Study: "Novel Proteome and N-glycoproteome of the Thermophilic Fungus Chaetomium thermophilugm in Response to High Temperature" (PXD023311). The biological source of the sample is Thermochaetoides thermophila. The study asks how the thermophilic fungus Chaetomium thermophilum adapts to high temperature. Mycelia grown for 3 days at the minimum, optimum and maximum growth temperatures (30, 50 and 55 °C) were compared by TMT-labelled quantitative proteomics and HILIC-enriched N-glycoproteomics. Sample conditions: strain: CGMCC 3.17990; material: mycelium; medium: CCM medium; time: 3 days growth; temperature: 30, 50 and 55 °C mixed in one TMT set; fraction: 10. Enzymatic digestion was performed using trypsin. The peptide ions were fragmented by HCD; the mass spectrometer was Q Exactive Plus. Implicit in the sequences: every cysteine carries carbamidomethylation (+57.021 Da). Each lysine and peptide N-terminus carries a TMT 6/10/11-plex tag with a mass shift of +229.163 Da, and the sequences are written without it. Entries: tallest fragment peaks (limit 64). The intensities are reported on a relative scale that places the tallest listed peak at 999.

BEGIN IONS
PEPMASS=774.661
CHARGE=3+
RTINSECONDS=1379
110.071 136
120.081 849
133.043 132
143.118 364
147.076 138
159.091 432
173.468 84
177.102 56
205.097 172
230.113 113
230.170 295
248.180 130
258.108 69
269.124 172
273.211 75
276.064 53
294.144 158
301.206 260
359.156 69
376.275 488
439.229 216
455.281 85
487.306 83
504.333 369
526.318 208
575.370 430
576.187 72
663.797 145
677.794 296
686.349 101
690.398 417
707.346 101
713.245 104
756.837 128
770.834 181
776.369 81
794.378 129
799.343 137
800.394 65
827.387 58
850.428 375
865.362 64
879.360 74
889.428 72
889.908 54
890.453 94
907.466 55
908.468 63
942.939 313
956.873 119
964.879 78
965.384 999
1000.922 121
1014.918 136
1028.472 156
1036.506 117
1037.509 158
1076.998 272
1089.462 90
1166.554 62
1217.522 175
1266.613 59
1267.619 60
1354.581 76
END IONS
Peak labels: 147.076 is y2 +GA; 294.144 is y3 +F; 301.206 is b1 +A; 455.281 is b3 +PG; 526.318 is b4 +A; 686.349 is b5 +C; 800.394 is b6 +N; 1089.462 is b8 +CE; 1217.522 is b9 +Q; 1354.581 is b10 +H; 677.794 is b10^2+; 770.834 is b11^2+ +W; 799.343 is b12^2+ +G; 879.360 is b13^2+ +C; 965.384 is b15^2+ +GD; 1014.918 is b16^2+ +V; 956.873 is b15-17^2+; 273.211 is a1; 177.102 is int. FG-28; 205.097 is int. FG; 230.113 is int. EQ-28; 258.108 is int. EQ; 110.071 is imm H; 120.081 is imm F; 133.043 is imm C(cam); 159.091 is imm W; 230.170 is cleaved tag
Peptide candidates:
  APGACNCEQHWGCGDVFGA (prob. 99%)
Calculated mass: 2320.9615 Da | Backbone bonds with an ion: 14 of 18 | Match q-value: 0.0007 | Protein: Probable beta-glucosidase btgE (CTHT_0059730, G0SEU4) | Precursor neutral mass: 2320.961 Da | Order not fixed by the main ion series: P2-G3, C7-E8, G14-D15, G18-A19